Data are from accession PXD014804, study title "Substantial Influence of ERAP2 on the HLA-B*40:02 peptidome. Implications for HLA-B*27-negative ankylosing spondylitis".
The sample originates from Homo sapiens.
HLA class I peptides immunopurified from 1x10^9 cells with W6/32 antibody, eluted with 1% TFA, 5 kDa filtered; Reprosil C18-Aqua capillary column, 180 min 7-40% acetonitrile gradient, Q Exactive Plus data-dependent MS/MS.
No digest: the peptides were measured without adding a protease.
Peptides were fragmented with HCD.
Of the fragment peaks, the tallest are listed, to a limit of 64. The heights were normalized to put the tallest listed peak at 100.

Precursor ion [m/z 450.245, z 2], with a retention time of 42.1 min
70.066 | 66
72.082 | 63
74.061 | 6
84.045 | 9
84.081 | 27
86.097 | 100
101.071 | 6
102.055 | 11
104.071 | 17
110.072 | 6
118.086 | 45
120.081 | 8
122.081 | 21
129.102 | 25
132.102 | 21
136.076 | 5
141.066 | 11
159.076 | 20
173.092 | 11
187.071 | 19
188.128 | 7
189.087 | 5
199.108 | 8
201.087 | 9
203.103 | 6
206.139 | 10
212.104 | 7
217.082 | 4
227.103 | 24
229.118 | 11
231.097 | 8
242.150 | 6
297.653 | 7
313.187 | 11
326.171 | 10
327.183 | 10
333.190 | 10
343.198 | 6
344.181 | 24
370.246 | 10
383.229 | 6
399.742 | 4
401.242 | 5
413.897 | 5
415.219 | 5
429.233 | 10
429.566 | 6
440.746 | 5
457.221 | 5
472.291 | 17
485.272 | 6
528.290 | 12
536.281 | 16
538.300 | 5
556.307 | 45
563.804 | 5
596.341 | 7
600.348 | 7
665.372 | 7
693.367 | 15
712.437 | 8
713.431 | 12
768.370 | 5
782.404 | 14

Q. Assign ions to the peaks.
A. y1 +V = 118.086, y3 +PE = 344.181, y4 +A = 415.219, b2 +GE = 187.071, b5 +KGL = 485.272, b6 +A = 556.307, b7^2 +P = 327.183, b8 +E = 782.404, y2-18 = 229.118, y3-18 = 326.171, b6-18 = 538.300, a2 = 159.076, int. PE-28 = 199.108, int. PE = 227.103, int. GLA = 242.150, int. KGLA = 370.246, P immonium = 70.066, V immonium = 72.082, E-18 immonium = 84.045, K-17 immonium = 84.081, L/I immonium = 86.097, E immonium = 102.055

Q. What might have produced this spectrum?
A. GEKGLAPEV (near certain, 99%)

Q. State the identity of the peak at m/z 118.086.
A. Peak m/z 118.086 -> y1: the last residue (V), charge 1+.

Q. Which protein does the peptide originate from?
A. Histidine--tRNA ligase, cytoplasmic (HARS1, P12081), residues 255 to 263.

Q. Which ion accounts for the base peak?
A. The peak at m/z 86.097 is assigned to L/I immonium, which represents the immonium ion of leucine or isoleucine.